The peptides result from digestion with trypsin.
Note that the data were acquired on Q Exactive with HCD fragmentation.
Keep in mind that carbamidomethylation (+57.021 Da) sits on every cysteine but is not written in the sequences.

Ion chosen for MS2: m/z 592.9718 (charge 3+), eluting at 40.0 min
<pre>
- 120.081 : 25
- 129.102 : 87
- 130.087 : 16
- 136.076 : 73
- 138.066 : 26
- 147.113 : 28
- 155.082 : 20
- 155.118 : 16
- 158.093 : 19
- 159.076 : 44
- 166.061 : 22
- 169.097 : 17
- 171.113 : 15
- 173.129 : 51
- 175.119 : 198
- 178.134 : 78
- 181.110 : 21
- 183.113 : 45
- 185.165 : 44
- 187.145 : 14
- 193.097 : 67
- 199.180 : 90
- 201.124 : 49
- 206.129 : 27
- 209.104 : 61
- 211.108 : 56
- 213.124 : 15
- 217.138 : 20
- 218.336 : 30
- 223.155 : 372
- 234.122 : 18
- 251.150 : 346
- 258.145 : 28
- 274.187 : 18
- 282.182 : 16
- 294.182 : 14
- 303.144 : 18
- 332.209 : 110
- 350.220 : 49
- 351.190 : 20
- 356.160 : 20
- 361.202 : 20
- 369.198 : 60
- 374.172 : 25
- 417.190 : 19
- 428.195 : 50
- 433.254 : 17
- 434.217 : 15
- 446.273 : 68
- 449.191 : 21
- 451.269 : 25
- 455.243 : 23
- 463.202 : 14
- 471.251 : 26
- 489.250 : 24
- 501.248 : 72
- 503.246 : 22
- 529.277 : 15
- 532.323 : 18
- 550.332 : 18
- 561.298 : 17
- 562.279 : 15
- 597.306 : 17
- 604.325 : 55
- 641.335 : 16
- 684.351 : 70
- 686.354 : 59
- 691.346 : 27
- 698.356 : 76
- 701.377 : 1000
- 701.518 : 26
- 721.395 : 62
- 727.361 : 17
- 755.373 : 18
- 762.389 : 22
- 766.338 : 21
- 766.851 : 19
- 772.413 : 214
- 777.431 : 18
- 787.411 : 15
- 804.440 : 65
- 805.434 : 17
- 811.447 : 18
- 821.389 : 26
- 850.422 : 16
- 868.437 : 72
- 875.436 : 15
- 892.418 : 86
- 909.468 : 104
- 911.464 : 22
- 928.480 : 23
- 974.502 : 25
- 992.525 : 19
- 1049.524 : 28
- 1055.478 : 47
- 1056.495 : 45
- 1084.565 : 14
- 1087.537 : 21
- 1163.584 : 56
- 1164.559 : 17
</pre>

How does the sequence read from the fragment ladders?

Converting the precursor at m/z 592.9718 (3+) to neutral mass gives 1775.894 Da.

We read the y series from the C-terminus, starting from water plus a proton (19.018):
y1 175.119: +156.101 = R
y2 274.187: +99.068 = V
y3 434.217: +160.030 = C(+57.02)
y5 604.325: +170.108 = possibly A + V, or G + L/I (order not shown)
y6 701.377: +97.052 = P
y7 772.413: +71.036 = A
y8 909.468: +137.055 = H
y9 1056.495: +147.027 = M(+15.99)
Subtracting the last y ion from MH+: 720.41 = a gap, left open

Starting from a proton (1.007), the b series reads from the N-terminus:
b2 251.150: +250.143 = possibly H + L/I (order not shown)
b3 350.220: +99.070 = V
b4 451.269: +101.049 = T
b5 550.332: +99.063 = V
b7 721.395: +171.063 = possibly G + N (order not shown)
b8 868.437: +147.042 = M(+15.99)

Sequence with mass gaps: {250.143}VTV{171.063}M[+15.9949]HAP{170.108}CVR.

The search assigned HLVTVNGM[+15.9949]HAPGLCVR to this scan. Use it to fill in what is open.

250.143 Da is HL, whose residues add up to 250.143.
171.063 Da is NG, whose residues add up to 171.064.
170.108 Da is GL, whose residues add up to 170.106.
Its calculated mass is 1775.892 Da, and the precursor gives 1775.894.

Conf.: 0.99
Peak labels:
175.119: y1
274.187: y2
434.217: y3
604.325: y5
701.377: y6
351.190: y6^2
772.413: y7
909.468: y8
455.243: y8^2
1056.495: y9
251.150: b2
350.220: b3
451.269: b4
550.332: b5
721.395: b7
361.202: b7^2
868.437: b8
503.246: b9^2
158.093: y1-17
417.190: y3-17
684.351: y6-17
755.373: y7-17
1049.524: y10-64
332.209: b3-18
433.254: b4-18
532.323: b5-18
804.440: b8-64
850.422: b8-18
223.155: a2
155.082: internal-PG
169.097: internal-AP
171.113: internal-GL
173.129: internal-VT-28
181.110: internal-HA-28
183.113: internal-VT-18
201.124: internal-VT
209.104: internal-HA
428.195: internal-PGLC